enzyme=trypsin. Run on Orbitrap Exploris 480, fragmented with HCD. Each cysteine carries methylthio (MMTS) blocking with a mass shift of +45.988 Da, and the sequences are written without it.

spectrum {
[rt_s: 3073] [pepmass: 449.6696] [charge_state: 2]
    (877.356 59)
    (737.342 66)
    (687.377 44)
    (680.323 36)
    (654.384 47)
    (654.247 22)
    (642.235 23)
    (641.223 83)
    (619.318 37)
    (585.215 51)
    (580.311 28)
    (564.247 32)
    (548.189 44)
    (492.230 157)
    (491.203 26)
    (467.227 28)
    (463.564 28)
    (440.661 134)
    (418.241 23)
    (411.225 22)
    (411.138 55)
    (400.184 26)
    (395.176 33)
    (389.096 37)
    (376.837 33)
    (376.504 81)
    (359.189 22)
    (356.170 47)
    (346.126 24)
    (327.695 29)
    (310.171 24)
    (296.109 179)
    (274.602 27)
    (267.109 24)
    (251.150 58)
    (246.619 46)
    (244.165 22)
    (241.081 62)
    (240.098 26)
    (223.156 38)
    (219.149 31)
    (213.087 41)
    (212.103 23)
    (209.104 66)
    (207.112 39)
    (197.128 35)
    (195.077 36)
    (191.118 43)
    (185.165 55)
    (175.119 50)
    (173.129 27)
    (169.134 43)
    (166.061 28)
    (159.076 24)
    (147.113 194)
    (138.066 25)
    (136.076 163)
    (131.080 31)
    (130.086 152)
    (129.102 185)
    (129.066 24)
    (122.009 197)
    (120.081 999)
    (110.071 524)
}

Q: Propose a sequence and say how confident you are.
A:
  QECPVCK	99%

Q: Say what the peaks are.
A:
mz,ion
129.102,y1-H2O
130.086,y1-NH3
147.113,y1
240.098,b2-H2O
241.081,b2-NH3
246.619,y4²⁺
296.109,y2
346.126,CPV internal
389.096,b3-H2O
395.176,y3
440.661,prec-H2O²⁺
492.230,y4
585.215,b5-H2O
641.223,y5

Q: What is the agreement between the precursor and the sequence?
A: The calculated m/z is 449.6681, so the error is +3.3 ppm.

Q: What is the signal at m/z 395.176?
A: What appears at m/z 395.176 is y3, namely the last 3 residues (VCK), charge 1+.

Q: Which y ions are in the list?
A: y1, y2, y3, y4 and y5.